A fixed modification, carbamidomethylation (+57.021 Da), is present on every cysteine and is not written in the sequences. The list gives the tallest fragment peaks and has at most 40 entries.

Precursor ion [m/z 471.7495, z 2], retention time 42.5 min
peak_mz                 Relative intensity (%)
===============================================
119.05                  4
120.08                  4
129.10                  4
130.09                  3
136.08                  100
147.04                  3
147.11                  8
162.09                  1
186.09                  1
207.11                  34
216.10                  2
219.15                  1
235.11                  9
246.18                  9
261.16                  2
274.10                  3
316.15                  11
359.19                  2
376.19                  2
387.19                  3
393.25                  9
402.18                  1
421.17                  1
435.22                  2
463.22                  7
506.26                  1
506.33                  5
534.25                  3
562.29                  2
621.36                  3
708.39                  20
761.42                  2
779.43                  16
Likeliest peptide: YASDIFVK [99%]
Modified residues: none; Elemental formula: C45H67N9O13; Monoisotopic mass: 941.4858 Da; Error: -1.5 ppm; Share of listed intensity explained: 91%; Backbone bonds with an ion: 7 of 7; Stretches of unproven order: none
Fragment assignments:
* 120.08 = imm(F)
* 129.10 = y1-H2O
* 130.09 = y1-NH3
* 136.08 = imm(Y)
* 147.11 = y1
* 207.11 = a2
* 235.11 = b2
* 246.18 = y2
* 261.16 = int(IF)
* 274.10 = int(ASD)
* 316.15 = int(SDI)
* 376.19 = int(DIF)
* 387.19 = int(ASDI)
* 393.25 = y3
* 463.22 = int(SDIF)
* 506.33 = y4
* 621.36 = y5
* 708.39 = y6
* 761.42 = y7-H2O
* 779.43 = y7

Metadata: Alkaline extraction (pH 12.5), acid precipitation (pH 4.5), resolubilization at pH 7.2, 3 kDa ultrafiltration; DTT/IAA, S-trap trypsin digestion; nanoLC C18 100-min gradient, Orbitrap Exploris 480 DDA. Digestion of the proteins employed trypsin. The spectra come from Orbitrap Exploris 480, and fragmentation was by HCD.